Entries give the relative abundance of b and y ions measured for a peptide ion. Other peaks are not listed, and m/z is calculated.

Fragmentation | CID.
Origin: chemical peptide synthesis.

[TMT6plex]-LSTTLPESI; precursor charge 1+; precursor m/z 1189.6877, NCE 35
343.254 = 3 b(1)+
430.286 = 9 b(2)+
445.229 = 5 y(4)+
531.334 = 17 b(3)+
558.313 = 1 y(5)+
632.382 = 58 b(4)+
745.466 = 100 b(5)+
842.518 = 2 b(6)+
971.561 = 10 b(7)+
1058.593 = 6 b(8)+

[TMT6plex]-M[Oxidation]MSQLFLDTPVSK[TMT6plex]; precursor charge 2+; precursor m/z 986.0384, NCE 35
376.276 = 11 y(1)+
377.206 = 4 b(1)+
463.308 = 14 y(2)+
508.246 = 3 b(2)+
562.376 = 3 y(3)+
595.278 = 2 b(3)+
659.429 = 49 y(4)+
723.337 = 9 b(4)+
732.419 = 1 y(11)++
760.477 = 100 y(5)+
836.421 = 15 b(5)+
875.504 = 25 y(6)+
988.588 = 4 y(7)+
1096.573 = 11 b(7)+
1135.656 = 22 y(8)+
1211.600 = 47 b(8)+
1248.740 = 22 y(9)+
1312.648 = 10 b(9)+
1376.799 = 3 y(10)+
1463.831 = 5 y(11)+
1508.769 = 4 b(11)+
1594.871 = 5 y(12)+
1595.801 = 5 b(12)+

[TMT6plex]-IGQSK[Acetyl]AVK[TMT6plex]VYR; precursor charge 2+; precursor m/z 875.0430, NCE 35
338.182 = 9 y(2)+
343.254 = 31 b(1)+
393.240 = 3 b(5)++
400.276 = 16 b(2)+
428.758 = 1 b(6)++
437.251 = 11 y(3)+
447.292 = 4 y(5)++
528.334 = 29 b(3)+
567.863 = 3 y(7)++
611.379 = 3 y(8)++
615.366 = 18 b(4)+
656.921 = 45 b(8)++
675.409 = 14 y(9)++
703.919 = 31 y(10)++
706.456 = 39 b(9)++
785.472 = 26 b(5)+
787.987 = 51 b(10)++
794.509 = 41 y(4)+
856.509 = 74 b(6)+
893.577 = 16 y(5)+
955.577 = 36 b(7)+
964.614 = 33 y(6)+
1134.720 = 31 y(7)+
1221.752 = 41 y(8)+
1312.835 = 18 b(8)+
1349.810 = 16 y(9)+
1406.832 = 100 y(10)+
1411.904 = 13 b(9)+
1574.967 = 37 b(10)+